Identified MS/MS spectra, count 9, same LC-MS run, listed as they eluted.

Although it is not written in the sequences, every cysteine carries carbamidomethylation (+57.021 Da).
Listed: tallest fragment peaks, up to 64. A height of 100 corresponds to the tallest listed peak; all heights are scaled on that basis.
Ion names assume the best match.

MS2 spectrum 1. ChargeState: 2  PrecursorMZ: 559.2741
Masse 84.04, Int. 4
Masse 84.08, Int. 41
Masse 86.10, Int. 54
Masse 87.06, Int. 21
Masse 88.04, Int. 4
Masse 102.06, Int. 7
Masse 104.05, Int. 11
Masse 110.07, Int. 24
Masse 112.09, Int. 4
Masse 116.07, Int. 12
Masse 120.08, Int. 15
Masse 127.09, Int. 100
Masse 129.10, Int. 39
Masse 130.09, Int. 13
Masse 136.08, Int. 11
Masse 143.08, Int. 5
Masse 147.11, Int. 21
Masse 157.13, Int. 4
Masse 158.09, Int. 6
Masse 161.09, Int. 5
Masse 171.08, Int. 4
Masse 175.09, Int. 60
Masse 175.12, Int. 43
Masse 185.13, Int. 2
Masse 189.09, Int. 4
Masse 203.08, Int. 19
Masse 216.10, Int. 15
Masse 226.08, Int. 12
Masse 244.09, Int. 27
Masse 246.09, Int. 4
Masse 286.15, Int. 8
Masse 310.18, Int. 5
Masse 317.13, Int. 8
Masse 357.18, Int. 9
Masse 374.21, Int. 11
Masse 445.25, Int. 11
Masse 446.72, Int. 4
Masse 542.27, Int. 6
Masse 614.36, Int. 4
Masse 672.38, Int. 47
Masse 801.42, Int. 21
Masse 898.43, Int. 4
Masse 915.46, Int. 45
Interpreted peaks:
- 175.12: y1
- 374.21: y3
- 445.25: y4
- 672.38: y6
- 801.42: y7
- 915.46: y8
- 203.08: b2
- 317.13: b3
- 158.09: y1-NH3
- 286.15: y2-NH3
- 542.27: y5-NH3
- 898.43: y8-NH3
- 175.09: a2
- 143.08: int. AA
- 216.10: int. NE-CO
- 226.08: int. NE-H2O
- 244.09: int. NE
- 246.09: int. MN
- 84.04: Imm-E-H2O
- 86.10: Imm-L/I
- 87.06: Imm-N
- 102.06: Imm-E
- 104.05: Imm-M
- 112.09: Imm-R-NH3
ID: AMNEINAAQR (prob. 0.99)
Observed mass: 1116.534 Da

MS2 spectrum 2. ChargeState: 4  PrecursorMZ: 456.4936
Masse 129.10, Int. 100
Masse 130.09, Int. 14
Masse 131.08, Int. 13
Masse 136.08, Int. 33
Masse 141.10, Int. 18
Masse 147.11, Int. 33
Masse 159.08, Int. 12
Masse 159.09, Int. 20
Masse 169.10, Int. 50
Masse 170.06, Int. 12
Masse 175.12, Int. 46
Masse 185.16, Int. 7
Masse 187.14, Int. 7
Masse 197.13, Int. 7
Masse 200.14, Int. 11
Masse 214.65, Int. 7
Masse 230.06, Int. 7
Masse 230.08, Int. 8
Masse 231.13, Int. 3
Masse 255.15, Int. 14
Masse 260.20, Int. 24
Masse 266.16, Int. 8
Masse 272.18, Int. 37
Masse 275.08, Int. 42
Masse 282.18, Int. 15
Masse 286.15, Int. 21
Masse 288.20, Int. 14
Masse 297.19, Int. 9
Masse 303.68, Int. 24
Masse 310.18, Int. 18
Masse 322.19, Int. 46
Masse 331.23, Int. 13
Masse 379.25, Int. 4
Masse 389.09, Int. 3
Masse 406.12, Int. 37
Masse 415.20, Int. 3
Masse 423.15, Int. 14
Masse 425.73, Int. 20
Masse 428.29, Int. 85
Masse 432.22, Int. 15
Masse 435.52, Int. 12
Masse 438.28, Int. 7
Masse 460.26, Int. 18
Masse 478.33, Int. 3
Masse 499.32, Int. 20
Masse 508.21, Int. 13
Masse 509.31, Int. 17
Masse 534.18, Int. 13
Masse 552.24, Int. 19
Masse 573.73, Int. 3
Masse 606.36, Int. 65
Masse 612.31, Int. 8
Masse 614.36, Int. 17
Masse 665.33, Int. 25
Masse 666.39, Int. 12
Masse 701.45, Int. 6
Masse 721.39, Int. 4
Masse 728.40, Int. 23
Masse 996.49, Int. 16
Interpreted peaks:
- 147.11: y1
- 260.20: y2
- 331.23: y3
- 428.29: y4
- 214.65: y4++
- 499.32: y5
- 614.36: y6
- 728.40: y7
- 266.16: b2
- 379.25: b3
- 666.39: b6
- 996.49: b10
- 129.10: y1-H2O
- 130.09: y1-NH3
- 230.08: int. GDG
- 282.18: int. PAL
ID: KHIVGMTGDGVNDAPALK (prob. 0.99)
Observed mass: 1821.945 Da

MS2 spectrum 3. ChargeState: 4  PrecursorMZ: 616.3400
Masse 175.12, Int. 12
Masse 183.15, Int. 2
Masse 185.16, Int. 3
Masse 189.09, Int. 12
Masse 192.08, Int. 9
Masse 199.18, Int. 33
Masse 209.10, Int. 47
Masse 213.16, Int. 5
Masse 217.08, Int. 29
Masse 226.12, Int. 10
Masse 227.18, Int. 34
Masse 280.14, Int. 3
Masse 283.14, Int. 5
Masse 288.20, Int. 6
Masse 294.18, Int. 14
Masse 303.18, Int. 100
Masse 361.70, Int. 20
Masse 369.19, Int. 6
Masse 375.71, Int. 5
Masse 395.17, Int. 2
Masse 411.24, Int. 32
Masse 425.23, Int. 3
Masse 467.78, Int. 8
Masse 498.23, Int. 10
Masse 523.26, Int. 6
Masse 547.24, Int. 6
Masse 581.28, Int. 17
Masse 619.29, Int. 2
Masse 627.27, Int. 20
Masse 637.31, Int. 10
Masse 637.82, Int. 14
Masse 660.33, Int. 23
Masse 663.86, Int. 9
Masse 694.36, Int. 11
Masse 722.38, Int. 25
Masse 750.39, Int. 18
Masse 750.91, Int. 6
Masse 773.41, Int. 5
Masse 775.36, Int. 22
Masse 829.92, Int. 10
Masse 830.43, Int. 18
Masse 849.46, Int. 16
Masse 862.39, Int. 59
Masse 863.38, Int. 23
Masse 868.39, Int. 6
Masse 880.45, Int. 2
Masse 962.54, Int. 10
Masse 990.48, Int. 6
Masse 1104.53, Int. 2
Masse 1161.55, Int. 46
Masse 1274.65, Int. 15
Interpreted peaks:
- 175.12: y1
- 303.18: y2
- 547.24: y4
- 660.33: y5
- 775.36: y6
- 862.39: y7
- 990.48: y8
- 1104.53: y9
- 1161.55: y10
- 581.28: y10++
- 1274.65: y11
- 637.82: y11++
- 694.36: y12++
- 750.91: y13++
- 209.10: b2
- 280.14: b3
- 395.17: b4
- 523.26: b5
- 637.31: b6
- 750.39: b7
- 849.46: b8
- 425.23: b8++
- 962.54: b9
- 619.29: b6-H2O
- 185.16: int. IV-CO
- 199.18: int. II-CO
- 213.16: int. IV
- 227.18: int. II
ID: AHADKNIVIILIGNKSDLEDQR (prob. 0.99)
Observed mass: 2461.331 Da

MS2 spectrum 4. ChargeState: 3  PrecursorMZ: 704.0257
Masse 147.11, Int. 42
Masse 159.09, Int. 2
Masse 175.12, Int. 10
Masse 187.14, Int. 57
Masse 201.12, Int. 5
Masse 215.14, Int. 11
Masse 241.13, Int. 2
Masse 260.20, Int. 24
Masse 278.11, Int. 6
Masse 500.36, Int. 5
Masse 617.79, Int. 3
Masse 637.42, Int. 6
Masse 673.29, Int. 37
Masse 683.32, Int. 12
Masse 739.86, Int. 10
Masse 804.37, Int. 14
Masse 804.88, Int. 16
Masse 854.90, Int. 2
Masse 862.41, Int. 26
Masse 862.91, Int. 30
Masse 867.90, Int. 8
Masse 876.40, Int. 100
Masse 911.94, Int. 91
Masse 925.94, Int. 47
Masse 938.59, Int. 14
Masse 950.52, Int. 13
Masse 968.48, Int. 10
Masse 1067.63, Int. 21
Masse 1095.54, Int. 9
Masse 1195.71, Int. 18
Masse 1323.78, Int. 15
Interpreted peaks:
- 147.11: y1
- 260.20: y2
- 673.29: b6
- 617.79: b10++
- 683.32: b11++
- 739.86: b12++
- 804.37: b13++
- 876.40: b15++
- 925.94: b16++
- 241.13: b2-NH3
- 804.88: b13++ iso1
ID: TREGNDLYREMIESGVIK (prob. 0.90)
Observed mass: 2109.055 Da

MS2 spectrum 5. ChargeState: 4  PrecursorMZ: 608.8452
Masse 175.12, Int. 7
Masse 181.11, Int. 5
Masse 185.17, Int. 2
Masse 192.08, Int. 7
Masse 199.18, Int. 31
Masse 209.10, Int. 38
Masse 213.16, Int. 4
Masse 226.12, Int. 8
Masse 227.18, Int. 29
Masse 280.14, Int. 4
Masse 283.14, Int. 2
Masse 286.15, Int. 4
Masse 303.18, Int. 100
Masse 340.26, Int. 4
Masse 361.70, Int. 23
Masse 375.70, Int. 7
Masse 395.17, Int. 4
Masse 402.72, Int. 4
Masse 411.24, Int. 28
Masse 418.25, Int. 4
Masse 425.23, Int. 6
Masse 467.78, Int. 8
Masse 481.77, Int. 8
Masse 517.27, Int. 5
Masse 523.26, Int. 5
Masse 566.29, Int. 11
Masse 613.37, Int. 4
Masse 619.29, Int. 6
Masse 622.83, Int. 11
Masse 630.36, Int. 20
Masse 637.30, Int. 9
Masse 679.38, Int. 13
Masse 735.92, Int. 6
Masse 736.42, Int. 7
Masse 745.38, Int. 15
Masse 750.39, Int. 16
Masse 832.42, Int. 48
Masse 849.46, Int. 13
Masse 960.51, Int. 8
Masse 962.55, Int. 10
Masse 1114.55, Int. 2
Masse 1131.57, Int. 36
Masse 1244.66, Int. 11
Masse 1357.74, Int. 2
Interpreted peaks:
- 175.12: y1
- 303.18: y2
- 517.27: y4
- 630.36: y5
- 745.38: y6
- 832.42: y7
- 960.51: y8
- 1131.57: y10
- 566.29: y10++
- 1244.66: y11
- 622.83: y11++
- 1357.74: y12
- 679.38: y12++
- 735.92: y13++
- 209.10: b2
- 280.14: b3
- 395.17: b4
- 523.26: b5
- 637.30: b6
- 750.39: b7
- 375.70: b7++
- 849.46: b8
- 425.23: b8++
- 962.55: b9
- 481.77: b9++
- 286.15: y2-NH3
- 1114.55: y10-NH3
- 619.29: b6-H2O
- 181.11: a2
- 185.17: int. IV-CO
- 199.18: int. II-CO
- 213.16: int. IV
- 227.18: int. II
- 340.26: int. IIL
- 736.42: y13++ iso1
ID: AHADKNIVIILIGNKSDLVDQR (prob. 0.99)
Observed mass: 2431.352 Da

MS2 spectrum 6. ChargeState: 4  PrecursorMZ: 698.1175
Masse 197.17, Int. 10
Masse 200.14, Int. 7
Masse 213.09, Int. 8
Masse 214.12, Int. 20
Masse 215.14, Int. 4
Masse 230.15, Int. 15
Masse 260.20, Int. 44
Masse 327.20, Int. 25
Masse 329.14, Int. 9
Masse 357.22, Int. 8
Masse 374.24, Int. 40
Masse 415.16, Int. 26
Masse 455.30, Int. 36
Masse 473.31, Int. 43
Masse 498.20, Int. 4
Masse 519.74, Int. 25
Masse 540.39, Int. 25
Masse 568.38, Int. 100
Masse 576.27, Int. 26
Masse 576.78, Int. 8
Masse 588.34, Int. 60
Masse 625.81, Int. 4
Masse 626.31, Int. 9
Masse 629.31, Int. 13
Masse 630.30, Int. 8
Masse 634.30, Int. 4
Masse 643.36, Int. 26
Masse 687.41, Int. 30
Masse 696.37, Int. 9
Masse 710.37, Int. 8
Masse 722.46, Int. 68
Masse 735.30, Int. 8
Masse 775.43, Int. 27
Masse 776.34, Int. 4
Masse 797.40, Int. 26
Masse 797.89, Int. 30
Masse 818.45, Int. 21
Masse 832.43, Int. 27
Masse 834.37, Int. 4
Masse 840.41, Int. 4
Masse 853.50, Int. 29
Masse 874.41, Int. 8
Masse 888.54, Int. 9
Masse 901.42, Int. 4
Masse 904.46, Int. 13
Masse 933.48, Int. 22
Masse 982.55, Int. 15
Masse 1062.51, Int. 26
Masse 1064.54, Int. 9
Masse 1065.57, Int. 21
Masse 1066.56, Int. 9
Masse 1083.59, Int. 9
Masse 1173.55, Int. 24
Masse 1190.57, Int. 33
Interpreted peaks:
- 260.20: y2
- 374.24: y3
- 473.31: y4
- 588.34: y5
- 687.41: y6
- 818.45: y7
- 933.48: y8
- 1062.51: y9
- 1190.57: y10
- 710.37: y12++
- 797.40: y14++
- 904.46: y16++
- 455.30: b5
- 568.38: b6
- 722.46: b8
- 853.50: b9
- 982.55: b10
- 1083.59: b11
- 357.22: y3-NH3
- 1173.55: y10-NH3
- 1065.57: b11-H2O
- 1066.56: b11-NH3
- 540.39: a6
- 214.12: int. VN
- 215.14: int. TL
- 230.15: int. TK
- 327.20: int. VNL
- 329.14: int. DVN
- 797.89: y14++ iso1
ID: KIAAALPGMETLSSTKQEDMVDVNLK (prob. 0.99)
Observed mass: 2788.441 Da

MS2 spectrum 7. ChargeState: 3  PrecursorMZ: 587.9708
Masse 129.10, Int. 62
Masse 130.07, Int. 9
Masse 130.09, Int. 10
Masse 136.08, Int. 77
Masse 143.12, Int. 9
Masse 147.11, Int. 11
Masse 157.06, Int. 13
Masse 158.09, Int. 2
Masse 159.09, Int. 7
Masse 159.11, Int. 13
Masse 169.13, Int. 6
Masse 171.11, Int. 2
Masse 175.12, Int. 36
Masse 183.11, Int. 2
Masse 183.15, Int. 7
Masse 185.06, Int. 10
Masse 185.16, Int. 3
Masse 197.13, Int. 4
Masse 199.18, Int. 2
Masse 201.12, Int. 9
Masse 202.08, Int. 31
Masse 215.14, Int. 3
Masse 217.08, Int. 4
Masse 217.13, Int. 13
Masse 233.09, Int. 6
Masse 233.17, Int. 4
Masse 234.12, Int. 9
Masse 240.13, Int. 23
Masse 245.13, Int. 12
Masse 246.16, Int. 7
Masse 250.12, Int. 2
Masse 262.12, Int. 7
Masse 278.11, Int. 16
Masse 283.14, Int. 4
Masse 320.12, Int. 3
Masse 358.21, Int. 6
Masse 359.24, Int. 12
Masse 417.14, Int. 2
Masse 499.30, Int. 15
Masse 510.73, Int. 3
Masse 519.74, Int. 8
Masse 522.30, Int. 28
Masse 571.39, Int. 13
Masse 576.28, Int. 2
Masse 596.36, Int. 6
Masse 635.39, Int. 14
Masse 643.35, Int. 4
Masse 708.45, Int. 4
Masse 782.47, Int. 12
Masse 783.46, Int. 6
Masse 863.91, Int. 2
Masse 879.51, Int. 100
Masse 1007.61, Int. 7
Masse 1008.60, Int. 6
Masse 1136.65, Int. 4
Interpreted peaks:
- 175.12: y1
- 246.16: y2
- 359.24: y3
- 522.30: y4
- 635.39: y5
- 782.47: y6
- 879.51: y7
- 1007.61: y8
- 1136.65: y9
- 202.08: b2
- 158.09: y1-NH3
- 185.06: b2-NH3
- 217.13: int. PF-CO
- 234.12: int. NF-CO
- 245.13: int. PF
- 250.12: int. NY-CO
- 262.12: int. NF
- 278.11: int. NY
- 358.21: int. PFL
- 136.08: Imm-Y
ID: SNYNFEKPFLYLAR (prob. 0.99)
Observed mass: 1760.891 Da

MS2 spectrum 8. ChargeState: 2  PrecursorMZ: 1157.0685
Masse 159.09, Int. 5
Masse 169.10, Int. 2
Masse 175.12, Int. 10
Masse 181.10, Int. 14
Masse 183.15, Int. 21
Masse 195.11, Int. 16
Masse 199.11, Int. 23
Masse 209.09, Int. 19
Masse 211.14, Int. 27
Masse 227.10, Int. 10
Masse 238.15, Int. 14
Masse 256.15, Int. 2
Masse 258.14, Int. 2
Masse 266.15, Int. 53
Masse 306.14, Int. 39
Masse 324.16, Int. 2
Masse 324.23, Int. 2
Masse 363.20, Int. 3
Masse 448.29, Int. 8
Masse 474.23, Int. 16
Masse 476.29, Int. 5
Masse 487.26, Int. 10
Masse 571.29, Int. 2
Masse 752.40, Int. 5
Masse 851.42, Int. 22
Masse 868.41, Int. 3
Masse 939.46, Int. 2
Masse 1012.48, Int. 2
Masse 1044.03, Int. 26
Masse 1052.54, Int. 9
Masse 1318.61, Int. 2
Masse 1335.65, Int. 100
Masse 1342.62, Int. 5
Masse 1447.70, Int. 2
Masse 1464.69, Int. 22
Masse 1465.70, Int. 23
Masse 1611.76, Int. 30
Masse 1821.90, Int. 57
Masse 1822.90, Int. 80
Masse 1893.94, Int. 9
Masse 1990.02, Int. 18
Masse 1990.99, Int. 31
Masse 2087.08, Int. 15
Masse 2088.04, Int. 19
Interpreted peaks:
- 175.12: y1
- 868.41: y6
- 939.46: y7
- 1052.54: y8
- 1335.65: y11
- 1464.69: y12
- 1611.76: y13
- 1821.90: y15
- 1044.03: y18++
- 227.10: b2
- 324.16: b3
- 1318.61: y11-NH3
- 209.09: b2-H2O
- 306.14: b3-H2O
- 474.23: b5-H2O
- 571.29: b6-H2O
- 199.11: a2
- 169.10: int. PA
- 183.15: int. PL-CO
- 195.11: int. PP
- 211.14: int. PL
- 266.15: int. PPA
- 363.20: int. PPPA
- 476.29: int. PPAPL
- 487.26: int. PLFE
- 159.09: Imm-W
- 1465.70: y12 iso1
- 1822.90: y15 iso1
ID: EPPPAPLFEPGELASWSFWR (prob. 0.99)
Observed mass: 2312.122 Da

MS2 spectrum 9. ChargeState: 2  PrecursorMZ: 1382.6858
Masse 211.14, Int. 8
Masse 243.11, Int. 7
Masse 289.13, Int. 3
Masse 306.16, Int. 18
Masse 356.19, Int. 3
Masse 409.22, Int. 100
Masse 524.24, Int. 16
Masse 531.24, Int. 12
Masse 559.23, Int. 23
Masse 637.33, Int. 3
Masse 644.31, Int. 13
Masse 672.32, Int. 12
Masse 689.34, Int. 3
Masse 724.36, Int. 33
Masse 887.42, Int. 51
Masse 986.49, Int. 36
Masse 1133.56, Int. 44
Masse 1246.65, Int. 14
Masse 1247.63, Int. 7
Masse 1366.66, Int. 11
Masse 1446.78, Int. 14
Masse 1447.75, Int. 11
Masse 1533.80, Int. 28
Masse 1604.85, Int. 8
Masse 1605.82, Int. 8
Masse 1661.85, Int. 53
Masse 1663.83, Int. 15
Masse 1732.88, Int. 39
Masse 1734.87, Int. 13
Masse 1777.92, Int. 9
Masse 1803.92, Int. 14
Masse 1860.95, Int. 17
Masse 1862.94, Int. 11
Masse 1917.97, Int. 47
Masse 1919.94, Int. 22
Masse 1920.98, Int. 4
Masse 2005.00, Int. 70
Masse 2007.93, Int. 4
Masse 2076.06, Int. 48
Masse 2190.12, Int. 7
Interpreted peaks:
- 409.22: y3
- 524.24: y4
- 637.33: y5
- 724.36: y6
- 887.42: y7
- 986.49: y8
- 1133.56: y9
- 1246.65: y10
- 1446.78: y12
- 1533.80: y13
- 1604.85: y14
- 1661.85: y15
- 1732.88: y16
- 1803.92: y17
- 1860.95: y18
- 1917.97: y19
- 2005.00: y20
- 2076.06: y21
- 689.34: b6
- 559.23: b5-NH3
- 672.32: b6-NH3
- 306.16: a2
- 243.11: int. AGN
- 356.19: int. AGNL
ID: WFAGNLASGGAAGASSLLFVYSLDYAR (prob. 0.99)
Observed mass: 2763.357 Da

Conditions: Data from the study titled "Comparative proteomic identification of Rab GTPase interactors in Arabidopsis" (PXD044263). Organism(s): Arabidopsis thaliana. Liquid-grown seedling roots treated with NAA; DTSSP crosslinking, microsome solubilisation in CHAPS, anti-GFP magnetic bead co-IP; short SDS-PAGE, in-gel trypsin digestion; C18 nanoLC 60 min gradient, Q Exactive HF, top-12 HCD. The sample: strain: Col-0; material: roots; treatment: naphthyl acetic acid; dose: 5 µM; time: 3 days after treatment (17 days growth); medium: 0.3x Murashige and Skoog, 1% sucrose, liquid; extract: anti-GFP co-immunoprecipitation of crosslinked microsomes. Peptides were produced with trypsin as the protease.